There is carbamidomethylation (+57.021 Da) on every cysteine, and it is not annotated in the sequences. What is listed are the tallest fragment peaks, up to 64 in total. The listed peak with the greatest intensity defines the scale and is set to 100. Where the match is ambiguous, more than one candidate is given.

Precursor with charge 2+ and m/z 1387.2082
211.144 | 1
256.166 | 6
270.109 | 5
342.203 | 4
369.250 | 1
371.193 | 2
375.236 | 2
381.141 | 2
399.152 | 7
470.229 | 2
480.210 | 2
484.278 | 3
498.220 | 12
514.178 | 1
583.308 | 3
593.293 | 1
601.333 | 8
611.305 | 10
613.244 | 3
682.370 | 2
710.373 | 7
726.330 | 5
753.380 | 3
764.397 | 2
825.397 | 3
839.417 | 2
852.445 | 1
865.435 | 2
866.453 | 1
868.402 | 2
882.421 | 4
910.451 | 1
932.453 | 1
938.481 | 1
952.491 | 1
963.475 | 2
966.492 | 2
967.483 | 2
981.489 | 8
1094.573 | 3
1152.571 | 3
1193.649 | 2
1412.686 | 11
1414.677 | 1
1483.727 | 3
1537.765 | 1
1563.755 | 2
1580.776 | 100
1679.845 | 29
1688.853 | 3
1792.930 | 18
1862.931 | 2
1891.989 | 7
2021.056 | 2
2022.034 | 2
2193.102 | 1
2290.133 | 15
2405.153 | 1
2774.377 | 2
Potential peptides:
1. AAILDPGDEVIVPAPYWTTYPESIR (prob. 99%)
Mods: none | Monoisotopic mass: 2772.4010 Da | Share of listed intensity explained: 83% | Organism: Streptomyces rimosus | Stretches of unproven order: A1-I3, G7-D8, P15-Y16, P21-E22, S23-R25
Labelled peaks:
211.144 | 1 n/a
256.166 | 6 b3
270.109 | 5 int. DPG
342.203 | 4 int. ILD
369.250 | 1 b4
371.193 | 2 n/a
375.236 | 2 y3
381.141 | 2 n/a
399.152 | 7 int. PGDE
470.229 | 2 n/a
480.210 | 2 n/a
484.278 | 3 b5
498.220 | 12 int. PGDEV
514.178 | 1 n/a
583.308 | 3 n/a
593.293 | 1 n/a
601.333 | 8 y5
611.305 | 10 int. PGDEVI
613.244 | 3 n/a
682.370 | 2 n/a
710.373 | 7 n/a
726.330 | 5 n/a
753.380 | 3 b8
764.397 | 2 y6
825.397 | 3 n/a
839.417 | 2 n/a
852.445 | 1 n/a
865.435 | 2 y7
866.453 | 1 n/a
868.402 | 2 n/a
882.421 | 4 b9
910.451 | 1 n/a
932.453 | 1 n/a
938.481 | 1 n/a
952.491 | 1 n/a
963.475 | 2 b10-H2O
966.492 | 2 y8
967.483 | 2 n/a
981.489 | 8 b10
1094.573 | 3 b11
1152.571 | 3 y9
1193.649 | 2 b12
1412.686 | 11 y11
1414.677 | 1 n/a
1483.727 | 3 y12
1537.765 | 1 n/a
1563.755 | 2 y13-NH3
1580.776 | 100 y13
1679.845 | 29 y14
1688.853 | 3 n/a
1792.930 | 18 y15
1862.931 | 2 n/a
1891.989 | 7 y16
2021.056 | 2 y17
2022.034 | 2 n/a
2193.102 | 1 y19
2290.133 | 15 y20
2405.153 | 1 y21
2774.377 | 2 n/a

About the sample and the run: Sampled organism(s): Streptomyces rimosus subsp. rimosus. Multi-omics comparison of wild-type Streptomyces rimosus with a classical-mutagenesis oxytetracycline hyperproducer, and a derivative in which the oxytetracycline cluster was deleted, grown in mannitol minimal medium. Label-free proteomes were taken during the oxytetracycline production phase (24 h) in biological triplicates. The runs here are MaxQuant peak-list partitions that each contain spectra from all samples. Digestion: trypsin. Data were collected on Q Exactive HF. Charge deconvolution was applied to those fragments whose charge was readable.